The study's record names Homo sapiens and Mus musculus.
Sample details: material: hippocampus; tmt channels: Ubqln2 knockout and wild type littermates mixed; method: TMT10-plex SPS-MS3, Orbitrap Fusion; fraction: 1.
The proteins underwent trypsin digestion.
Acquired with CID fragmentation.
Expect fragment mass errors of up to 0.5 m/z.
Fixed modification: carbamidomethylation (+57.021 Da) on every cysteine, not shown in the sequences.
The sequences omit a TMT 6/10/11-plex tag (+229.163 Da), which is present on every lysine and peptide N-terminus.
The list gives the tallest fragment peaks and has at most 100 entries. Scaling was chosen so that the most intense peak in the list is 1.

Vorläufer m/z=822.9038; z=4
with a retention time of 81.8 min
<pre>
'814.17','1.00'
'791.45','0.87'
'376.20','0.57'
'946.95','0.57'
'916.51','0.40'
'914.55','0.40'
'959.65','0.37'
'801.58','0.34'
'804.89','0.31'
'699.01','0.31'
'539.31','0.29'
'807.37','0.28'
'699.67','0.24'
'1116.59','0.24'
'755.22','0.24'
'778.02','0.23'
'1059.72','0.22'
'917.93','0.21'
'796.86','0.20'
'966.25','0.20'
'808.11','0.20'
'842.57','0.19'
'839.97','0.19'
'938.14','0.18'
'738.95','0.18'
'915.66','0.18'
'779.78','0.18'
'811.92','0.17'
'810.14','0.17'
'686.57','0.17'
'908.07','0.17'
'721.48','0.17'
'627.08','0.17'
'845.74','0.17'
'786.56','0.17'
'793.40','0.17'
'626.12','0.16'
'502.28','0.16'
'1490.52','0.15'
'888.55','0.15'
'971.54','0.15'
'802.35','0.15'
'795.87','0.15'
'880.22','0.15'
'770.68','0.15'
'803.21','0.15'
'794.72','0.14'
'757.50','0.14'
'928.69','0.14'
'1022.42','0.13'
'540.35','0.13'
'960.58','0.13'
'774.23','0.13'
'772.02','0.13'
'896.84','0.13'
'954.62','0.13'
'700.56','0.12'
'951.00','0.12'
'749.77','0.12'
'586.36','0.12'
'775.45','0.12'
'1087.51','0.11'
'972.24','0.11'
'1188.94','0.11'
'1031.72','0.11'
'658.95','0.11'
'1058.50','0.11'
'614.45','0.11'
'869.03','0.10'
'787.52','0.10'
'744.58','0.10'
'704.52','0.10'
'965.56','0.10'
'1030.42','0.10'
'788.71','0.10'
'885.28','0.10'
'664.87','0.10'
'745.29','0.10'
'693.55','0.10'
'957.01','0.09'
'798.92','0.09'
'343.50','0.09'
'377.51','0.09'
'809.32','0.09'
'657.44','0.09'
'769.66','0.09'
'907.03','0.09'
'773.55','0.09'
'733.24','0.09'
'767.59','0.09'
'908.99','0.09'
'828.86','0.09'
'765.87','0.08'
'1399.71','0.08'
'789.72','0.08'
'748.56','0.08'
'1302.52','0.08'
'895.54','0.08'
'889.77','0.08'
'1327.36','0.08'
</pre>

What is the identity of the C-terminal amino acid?
Residue: lysine (K).

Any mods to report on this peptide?
Yes. To report: oxidation on M13.

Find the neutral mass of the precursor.
Applying (m/z − 1.00728) × 4 yields 3287.586 Da.

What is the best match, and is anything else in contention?
  QEVIAGSPCSSLM[Oxidation]EGTPQISSEESYK [0.99]

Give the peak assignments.
y1	376.20
y2	539.31
y2 M+1	540.35
y10^2	699.01
y4	755.22
y13^2	842.57
b7	914.55
b7 M+1	915.66
b16^2	946.95
y6	971.54
y7	1058.50
y17^2 or b18^2	1059.72

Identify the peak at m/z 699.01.
The signal at m/z 699.01 corresponds to y10^2, namely the last 10 residues (PQISSEESYK), charge 2+.

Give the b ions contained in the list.
b7 and b16.